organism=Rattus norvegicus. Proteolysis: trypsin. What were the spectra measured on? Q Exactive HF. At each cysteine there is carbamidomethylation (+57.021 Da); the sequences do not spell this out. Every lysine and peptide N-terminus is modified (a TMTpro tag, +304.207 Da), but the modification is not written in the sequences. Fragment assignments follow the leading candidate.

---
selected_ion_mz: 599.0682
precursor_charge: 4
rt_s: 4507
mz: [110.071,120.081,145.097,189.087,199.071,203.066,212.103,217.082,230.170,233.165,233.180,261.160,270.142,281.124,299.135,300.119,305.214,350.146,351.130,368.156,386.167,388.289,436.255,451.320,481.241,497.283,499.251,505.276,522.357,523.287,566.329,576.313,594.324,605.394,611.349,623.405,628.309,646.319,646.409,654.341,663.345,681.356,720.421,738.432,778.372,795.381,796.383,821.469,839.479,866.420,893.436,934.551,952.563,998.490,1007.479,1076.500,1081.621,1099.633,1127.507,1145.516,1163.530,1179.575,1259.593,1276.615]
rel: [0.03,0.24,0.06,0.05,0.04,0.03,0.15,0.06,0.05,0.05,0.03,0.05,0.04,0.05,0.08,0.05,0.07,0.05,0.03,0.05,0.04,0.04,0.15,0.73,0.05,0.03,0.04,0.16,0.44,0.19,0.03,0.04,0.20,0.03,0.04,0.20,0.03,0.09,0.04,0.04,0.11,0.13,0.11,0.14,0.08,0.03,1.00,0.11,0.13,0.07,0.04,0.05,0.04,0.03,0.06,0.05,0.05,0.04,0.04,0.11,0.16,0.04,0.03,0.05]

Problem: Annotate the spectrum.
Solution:
451.320  y1+
522.357  y2+
623.405  y3+
738.432  y4+
839.479  y5+
952.563  y6+
1099.633  y7+
436.255  b1+
523.287  b2+
594.324  b3+
681.356  b4+
796.383  b5+
893.436  b6+
1007.479  b7+
605.394  y3-H2O+
720.421  y4-H2O+
821.469  y5-H2O+
934.551  y6-H2O+
1081.621  y7-H2O+
505.276  b2-H2O+
576.313  b3-H2O+
663.345  b4-H2O+
778.372  b5-H2O+
1076.500  b8-H2O+
1163.530  b9-H2O+
1276.615  b10-H2O+
566.329  a3+
189.087  internal TD-CO
199.071  internal TD-H2O
203.066  internal SD
212.103  internal PN
217.082  internal TD
233.165  internal IF-CO
261.160  internal IF
281.124  internal PNS-H2O
299.135  internal PNS
300.119  internal SDP
386.167  internal PNSS
499.251  internal PNSSI
646.319  internal PNSSIF
120.081  Imm-F
305.214  tag ion

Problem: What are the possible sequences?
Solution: MSASDPNSSIFLTDTAK 99%

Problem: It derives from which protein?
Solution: Tryptophan--tRNA ligase, cytoplasmic (Wars1, Q6P7B0), residues 354 to 370.

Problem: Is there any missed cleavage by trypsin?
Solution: Missed cleavages: none.

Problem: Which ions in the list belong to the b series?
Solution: b1, b2, b3, b4, b5, b6 and b7.

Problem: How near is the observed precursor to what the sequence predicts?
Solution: The mass error is -0.2 ppm, as the calculated m/z is 599.0683.